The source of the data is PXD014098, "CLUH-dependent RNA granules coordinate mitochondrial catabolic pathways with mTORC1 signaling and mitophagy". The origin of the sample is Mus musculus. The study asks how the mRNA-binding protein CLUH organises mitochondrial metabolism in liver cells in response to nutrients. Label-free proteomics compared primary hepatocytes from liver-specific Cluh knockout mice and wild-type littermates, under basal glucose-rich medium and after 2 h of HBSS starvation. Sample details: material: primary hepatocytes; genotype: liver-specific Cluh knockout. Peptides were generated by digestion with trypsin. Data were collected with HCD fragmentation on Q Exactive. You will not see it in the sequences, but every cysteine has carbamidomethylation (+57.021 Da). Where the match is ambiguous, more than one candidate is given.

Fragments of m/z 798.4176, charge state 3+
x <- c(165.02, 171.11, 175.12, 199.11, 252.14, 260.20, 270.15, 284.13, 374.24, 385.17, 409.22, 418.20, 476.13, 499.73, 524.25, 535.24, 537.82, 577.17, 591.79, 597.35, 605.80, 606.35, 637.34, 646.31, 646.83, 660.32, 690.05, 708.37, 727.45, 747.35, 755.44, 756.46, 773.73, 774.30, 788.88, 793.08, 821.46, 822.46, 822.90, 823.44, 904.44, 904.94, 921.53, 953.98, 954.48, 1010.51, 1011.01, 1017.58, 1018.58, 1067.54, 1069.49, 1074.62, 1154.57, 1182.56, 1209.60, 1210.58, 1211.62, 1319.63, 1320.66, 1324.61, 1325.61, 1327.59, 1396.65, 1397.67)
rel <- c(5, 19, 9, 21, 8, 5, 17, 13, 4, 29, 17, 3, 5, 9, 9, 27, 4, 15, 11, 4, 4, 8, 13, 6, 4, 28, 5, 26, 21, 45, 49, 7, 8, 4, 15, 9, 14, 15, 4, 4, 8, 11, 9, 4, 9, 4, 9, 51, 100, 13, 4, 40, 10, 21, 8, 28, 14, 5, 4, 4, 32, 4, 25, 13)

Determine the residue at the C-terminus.
Lysine, symbol K.

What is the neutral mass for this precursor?
By the relation M = (m/z − 1.00728) × 3, M is 2392.231 Da.

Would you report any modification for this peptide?
No, there is none to report.

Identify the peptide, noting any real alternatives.
NPDGRSHAYAIHPLDYVLNLK, probability 0.99

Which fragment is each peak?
[(260.20, "y2"), (374.24, "y3"), (1074.62, "y9"), (537.82, "y9++"), (606.35, "y10++"), (418.20, "b8++"), (499.73, "b9++"), (1069.49, "b10"), (535.24, "b10++"), (1182.56, "b11"), (591.79, "b11++"), (1319.63, "b12"), (660.32, "b12++"), (822.90, "b15++"), (904.44, "b16++"), (953.98, "b17++"), (1010.51, "b18++"), (1067.54, "b19++"), (597.35, "y10-H2O++"), (1154.57, "a11"), (904.94, "b16++ isotope"), (1011.01, "b18++ isotope")]

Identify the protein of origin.
2'-5'-oligoadenylate synthase-like protein 1 (Oasl1, Q8VI94), residues 436 to 456.

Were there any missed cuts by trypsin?
Yes, 1; the enzyme did not cut after R5.

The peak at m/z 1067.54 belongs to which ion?
What appears at m/z 1067.54 is b19++, namely the first 19 residues (NPDGRSHAYAIHPLDYVLN), charge 2+.